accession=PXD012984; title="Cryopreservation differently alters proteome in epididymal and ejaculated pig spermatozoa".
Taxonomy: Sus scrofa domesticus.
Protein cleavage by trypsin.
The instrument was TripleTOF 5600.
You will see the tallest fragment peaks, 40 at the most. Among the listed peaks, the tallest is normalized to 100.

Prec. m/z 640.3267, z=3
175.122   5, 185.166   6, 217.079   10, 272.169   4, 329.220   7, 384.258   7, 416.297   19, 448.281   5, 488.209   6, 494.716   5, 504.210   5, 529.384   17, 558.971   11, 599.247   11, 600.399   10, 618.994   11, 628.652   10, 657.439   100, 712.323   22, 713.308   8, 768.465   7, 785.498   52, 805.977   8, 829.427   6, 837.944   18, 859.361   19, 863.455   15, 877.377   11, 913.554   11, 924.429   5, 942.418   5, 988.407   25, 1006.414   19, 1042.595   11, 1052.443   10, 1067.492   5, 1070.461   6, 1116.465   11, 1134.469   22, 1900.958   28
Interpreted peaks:
ion	m/z
y1+	175.12
y3+	416.30
y4+	529.38
y6+	657.44
y6++	329.22
y7+	785.50
y8+	913.55
y9+	1042.60
y14++	837.94
y14+++	558.97
b7+	877.38
b8+	1006.41
b9+	1134.47
y7-NH3+	768.47
y14-NH3++	829.43
b5-H2O+	599.25
b6-H2O+	712.32
b6-NH3+	713.31
b7-H2O+	859.36
b8-CH4SO+	942.42
b8-H2O+	988.41
b9-H2O+	1116.47
a2+	217.08
precursor-CH4SO+++	618.99
internal DSER	488.21
Candidate sequences: {"EDSERLM[Oxidation]EQQGALLKR": "99%"}
Mods: oxidation on M7; Precursor error: +0.2 ppm; Matched intensity: 77%; Observed mass: 1917.958 Da; Order taken from the database: E1-D2, S3-M7, G11-A12, L14-K15